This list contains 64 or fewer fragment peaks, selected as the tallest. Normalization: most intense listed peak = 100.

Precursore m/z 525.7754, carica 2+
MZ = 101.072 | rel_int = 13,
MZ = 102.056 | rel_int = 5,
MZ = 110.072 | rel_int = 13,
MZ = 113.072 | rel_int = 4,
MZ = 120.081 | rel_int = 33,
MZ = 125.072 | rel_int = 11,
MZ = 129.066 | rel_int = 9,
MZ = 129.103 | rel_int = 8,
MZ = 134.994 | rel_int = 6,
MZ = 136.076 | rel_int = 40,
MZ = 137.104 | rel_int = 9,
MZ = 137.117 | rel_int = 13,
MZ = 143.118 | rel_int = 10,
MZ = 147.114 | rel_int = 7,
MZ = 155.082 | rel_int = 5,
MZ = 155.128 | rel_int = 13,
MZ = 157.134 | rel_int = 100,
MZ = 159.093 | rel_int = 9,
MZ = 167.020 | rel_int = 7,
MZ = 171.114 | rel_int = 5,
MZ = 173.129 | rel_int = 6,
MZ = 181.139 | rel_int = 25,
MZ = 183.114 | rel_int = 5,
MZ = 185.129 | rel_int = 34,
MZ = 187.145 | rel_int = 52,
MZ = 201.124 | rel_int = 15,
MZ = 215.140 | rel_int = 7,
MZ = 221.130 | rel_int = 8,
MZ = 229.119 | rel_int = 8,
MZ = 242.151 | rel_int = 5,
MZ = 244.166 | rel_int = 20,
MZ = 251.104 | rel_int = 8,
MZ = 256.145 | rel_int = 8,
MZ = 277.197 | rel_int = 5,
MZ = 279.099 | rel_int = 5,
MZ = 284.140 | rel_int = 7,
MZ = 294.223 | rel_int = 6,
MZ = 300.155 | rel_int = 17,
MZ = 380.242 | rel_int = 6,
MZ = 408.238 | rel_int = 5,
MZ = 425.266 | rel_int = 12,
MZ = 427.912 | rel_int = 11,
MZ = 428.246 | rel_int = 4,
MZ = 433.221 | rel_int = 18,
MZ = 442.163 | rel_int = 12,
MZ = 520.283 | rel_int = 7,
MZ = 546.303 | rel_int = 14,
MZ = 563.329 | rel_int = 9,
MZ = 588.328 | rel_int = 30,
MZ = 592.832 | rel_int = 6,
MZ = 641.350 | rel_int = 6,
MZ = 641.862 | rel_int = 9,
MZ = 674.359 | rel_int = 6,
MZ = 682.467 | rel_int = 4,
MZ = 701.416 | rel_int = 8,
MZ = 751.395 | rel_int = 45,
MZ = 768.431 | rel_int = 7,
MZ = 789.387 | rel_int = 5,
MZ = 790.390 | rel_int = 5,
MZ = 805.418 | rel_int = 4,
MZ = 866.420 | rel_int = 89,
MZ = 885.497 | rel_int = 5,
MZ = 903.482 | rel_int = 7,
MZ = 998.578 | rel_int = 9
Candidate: ALDYYMLR(+6.02)
Confidence: 99%
Molecular formula: C42[13C]6H73N11O13S
Theoretical neutral mass: 1049.5311 Da
From protein: Talin-1 (TLN1, Q9Y490)
Precursor neutral mass: 1049.536 Da
Assigned peaks:
181.139  y(1)
294.223  y(2)
425.266  y(3)
588.328  y(4)
751.395  y(5)
866.420  y(6)
185.129  b(2)
300.155  b(3)
277.197  y(2)-NH3
408.238  y(3)-NH3
157.134  a(2)
201.124  internal-LD-CO
229.119  internal-LD
251.104  internal-DY-CO
279.099  internal-DY
442.163  internal-DYY
136.076  imm(Y)

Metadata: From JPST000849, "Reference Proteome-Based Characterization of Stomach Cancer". The biological source of the sample is Homo sapiens. Experimental condition: strain: SNU-16; material: cells; health: stomach cancer; fraction: fraction 6. Protease used: trypsin. Recorded with HCD fragmentation (instrument: Q Exactive).